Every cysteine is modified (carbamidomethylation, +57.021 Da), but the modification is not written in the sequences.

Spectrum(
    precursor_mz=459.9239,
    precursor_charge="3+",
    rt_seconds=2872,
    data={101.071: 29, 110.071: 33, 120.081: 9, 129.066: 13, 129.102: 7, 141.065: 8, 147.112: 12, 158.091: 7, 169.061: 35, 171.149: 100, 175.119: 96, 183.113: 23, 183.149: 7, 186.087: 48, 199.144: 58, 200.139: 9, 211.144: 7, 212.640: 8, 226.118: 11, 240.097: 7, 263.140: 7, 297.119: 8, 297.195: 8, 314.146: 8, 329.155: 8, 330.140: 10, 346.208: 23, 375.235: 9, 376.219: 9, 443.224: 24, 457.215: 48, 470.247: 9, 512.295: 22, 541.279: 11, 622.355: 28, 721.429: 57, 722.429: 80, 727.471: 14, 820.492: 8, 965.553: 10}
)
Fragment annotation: y1 (175.119) | y3 (375.235) | y4 (512.295) | y6 (722.429) | y9 (965.553) | b2 (186.087) | b3 (314.146) | b2-NH3 (169.061) | b3-NH3 (297.119) | a2 (158.091) | imm Q (101.071) | imm H (110.071)
Leading candidate: GQQVGSVPIHSLR, 0.99
Modifications: none
Elemental formula: C59H100N20O18
Theoretical neutral mass: 1376.7524 Da
Precursor mass error: -1.9 ppm
Share of listed intensity explained: 42%
Protein match: 4-hydroxy-tetrahydrodipicolinate reductase (dapB, A0AAJ5V9J9)
Position in protein: 171-183
Precursor neutral mass: 1376.750 Da
Order not shown by the fragments: G1-Q2, G5-V7, P8-I9, S11-L12
Probably co-isolated: VVVYIAQK, 2+, precursor 460.28. Ions: y1 (147.112) | b2 (199.144) | y3 (346.208) | y5 (622.355) | y6 (721.429) | y7 (820.492)

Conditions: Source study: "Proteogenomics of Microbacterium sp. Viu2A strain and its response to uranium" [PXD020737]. Origin (species): Microbacterium sp. Cleavage enzyme: trypsin. Analysis was carried out on Q Exactive HF.